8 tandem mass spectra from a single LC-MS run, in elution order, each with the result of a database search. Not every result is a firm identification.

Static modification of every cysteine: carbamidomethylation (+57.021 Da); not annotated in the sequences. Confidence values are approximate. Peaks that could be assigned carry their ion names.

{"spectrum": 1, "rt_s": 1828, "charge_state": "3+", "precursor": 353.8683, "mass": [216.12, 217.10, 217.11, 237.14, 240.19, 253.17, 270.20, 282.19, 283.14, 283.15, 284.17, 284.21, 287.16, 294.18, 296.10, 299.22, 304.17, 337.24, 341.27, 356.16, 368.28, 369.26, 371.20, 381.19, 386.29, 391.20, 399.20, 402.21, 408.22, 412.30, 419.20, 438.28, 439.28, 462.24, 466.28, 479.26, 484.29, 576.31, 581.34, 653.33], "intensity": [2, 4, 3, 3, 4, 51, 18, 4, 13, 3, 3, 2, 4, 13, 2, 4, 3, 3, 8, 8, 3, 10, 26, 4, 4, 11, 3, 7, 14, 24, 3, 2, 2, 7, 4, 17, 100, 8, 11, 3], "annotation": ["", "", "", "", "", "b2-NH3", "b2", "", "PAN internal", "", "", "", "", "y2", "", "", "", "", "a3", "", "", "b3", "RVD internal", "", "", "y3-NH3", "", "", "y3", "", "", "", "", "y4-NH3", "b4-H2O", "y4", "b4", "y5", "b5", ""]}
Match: LRVDPANFK (confident, 99%)

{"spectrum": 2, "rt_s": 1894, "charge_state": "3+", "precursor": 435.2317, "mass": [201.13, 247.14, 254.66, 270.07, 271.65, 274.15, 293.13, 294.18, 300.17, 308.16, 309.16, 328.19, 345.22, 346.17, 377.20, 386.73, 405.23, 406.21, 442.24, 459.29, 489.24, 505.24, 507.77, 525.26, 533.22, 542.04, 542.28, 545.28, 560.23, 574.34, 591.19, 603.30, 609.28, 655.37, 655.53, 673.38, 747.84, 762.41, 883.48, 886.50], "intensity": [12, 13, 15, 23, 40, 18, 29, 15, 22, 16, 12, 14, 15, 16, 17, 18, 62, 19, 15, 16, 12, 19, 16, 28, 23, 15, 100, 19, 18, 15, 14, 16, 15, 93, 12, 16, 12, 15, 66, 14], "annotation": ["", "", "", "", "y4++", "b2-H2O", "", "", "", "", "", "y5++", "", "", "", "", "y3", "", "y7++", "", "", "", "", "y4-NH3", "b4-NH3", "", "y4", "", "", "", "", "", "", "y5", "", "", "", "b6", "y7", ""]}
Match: KYEEVLHMVR (probable, 90%)

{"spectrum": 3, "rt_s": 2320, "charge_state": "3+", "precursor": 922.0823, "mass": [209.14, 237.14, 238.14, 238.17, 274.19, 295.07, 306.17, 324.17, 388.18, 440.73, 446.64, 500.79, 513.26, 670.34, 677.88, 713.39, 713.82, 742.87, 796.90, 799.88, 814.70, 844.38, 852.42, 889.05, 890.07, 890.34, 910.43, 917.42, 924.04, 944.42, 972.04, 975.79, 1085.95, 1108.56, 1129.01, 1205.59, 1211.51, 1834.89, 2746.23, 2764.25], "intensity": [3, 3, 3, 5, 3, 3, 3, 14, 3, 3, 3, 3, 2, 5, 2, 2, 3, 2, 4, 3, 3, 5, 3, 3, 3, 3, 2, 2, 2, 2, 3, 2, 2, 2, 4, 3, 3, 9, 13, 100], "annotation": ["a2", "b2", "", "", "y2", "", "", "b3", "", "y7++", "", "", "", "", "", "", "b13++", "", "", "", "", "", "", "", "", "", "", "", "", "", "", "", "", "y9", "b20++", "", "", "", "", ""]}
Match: VHSPSGALEECCVTEIDEDKYAVR (probable, 90%)

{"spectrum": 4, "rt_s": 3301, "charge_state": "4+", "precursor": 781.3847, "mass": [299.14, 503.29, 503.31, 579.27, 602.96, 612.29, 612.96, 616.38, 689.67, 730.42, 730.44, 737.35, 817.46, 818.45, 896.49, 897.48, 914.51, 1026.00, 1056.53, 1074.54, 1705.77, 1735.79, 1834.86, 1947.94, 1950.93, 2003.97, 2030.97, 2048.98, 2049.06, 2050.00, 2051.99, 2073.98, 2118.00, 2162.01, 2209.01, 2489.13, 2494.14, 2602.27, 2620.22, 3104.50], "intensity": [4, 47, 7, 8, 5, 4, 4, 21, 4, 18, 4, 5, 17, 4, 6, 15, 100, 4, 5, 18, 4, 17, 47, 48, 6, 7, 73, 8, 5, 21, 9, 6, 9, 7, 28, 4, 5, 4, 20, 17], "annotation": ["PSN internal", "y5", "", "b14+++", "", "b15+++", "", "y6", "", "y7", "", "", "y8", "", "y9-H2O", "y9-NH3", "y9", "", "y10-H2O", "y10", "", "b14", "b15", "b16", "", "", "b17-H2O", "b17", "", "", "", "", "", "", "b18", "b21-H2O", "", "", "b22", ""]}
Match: KHNHGFMWNEHLGFVLTCPSNLGTGLR (probable, 90%)

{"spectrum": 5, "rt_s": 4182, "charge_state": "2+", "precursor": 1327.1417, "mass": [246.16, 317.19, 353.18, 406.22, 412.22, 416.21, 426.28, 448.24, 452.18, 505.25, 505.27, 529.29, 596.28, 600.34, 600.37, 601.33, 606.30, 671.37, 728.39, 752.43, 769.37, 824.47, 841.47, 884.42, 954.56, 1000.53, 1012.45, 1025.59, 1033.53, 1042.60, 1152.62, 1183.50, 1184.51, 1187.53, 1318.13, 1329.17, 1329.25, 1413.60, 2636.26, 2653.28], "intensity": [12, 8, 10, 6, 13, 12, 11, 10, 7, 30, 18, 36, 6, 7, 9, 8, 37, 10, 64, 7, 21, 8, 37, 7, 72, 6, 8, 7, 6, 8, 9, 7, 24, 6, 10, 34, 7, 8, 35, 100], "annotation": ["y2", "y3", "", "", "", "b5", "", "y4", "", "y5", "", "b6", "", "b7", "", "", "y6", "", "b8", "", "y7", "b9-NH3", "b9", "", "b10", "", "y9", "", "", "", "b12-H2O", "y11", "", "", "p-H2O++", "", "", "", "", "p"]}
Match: AVSSAIAQLLSEATQGNENYTGMAAR (confident, 99%)

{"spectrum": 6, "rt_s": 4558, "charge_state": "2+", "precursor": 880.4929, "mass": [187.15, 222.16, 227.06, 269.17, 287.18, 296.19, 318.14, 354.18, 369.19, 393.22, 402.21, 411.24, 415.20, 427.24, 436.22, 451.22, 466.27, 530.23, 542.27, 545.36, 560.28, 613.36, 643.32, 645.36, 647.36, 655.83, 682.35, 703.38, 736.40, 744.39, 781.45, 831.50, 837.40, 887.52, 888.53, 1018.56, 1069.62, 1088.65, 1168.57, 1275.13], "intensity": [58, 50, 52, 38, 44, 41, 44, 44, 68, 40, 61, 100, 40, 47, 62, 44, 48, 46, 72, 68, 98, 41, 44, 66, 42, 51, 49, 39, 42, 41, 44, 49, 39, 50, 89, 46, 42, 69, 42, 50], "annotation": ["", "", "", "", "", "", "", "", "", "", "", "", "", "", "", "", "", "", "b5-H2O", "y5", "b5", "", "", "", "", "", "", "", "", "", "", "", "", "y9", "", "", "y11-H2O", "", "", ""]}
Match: IDLSMLTVGDGLTLAIK (possible, 60%)

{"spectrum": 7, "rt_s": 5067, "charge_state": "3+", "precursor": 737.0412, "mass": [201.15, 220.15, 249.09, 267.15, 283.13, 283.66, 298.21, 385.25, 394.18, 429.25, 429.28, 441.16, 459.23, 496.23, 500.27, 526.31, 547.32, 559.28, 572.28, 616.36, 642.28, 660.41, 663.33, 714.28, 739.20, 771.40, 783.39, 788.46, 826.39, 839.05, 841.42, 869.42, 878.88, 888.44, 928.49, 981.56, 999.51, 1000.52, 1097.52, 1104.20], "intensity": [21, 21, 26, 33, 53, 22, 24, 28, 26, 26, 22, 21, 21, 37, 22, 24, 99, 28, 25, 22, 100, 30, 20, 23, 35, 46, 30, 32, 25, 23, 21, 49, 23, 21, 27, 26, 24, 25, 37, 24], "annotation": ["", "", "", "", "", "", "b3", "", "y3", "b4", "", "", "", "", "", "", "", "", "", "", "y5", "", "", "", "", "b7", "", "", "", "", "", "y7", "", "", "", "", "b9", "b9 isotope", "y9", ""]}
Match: LALMLNDVELVENIFTSCK (probable, 90%)

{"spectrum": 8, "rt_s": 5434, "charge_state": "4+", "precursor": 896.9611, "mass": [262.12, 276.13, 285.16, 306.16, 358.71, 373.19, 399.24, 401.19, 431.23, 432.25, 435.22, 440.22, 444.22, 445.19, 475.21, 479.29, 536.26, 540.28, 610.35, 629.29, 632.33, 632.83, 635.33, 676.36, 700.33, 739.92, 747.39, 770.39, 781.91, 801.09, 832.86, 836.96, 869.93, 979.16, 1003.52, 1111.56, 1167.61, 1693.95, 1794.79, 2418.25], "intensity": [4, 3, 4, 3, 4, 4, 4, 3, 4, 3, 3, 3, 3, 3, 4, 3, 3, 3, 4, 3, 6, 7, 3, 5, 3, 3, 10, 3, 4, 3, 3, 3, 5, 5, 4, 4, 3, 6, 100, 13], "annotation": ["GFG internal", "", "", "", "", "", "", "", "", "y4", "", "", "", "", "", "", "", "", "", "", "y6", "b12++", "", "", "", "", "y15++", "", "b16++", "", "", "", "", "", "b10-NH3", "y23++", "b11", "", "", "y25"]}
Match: KLDSLTTGFGFPVGAATLADEVGIDVAAHVAEDLGK (possible, 60%)

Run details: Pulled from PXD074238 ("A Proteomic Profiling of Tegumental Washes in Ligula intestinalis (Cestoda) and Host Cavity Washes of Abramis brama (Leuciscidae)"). The study characterises the host–parasite interface between Ligula intestinalis plerocercoids and their fish host, the common bream. Proteomes of tegumental washes from the parasite surface and of body cavity washes from infected and uninfected bream were compared, with each sample run in duplicate. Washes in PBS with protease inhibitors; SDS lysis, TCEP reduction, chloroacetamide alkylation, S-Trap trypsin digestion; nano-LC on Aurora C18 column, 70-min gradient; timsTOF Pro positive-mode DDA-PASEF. The peptides come from proteins digested with trypsin. MS/MS acquired on timsTOF Pro.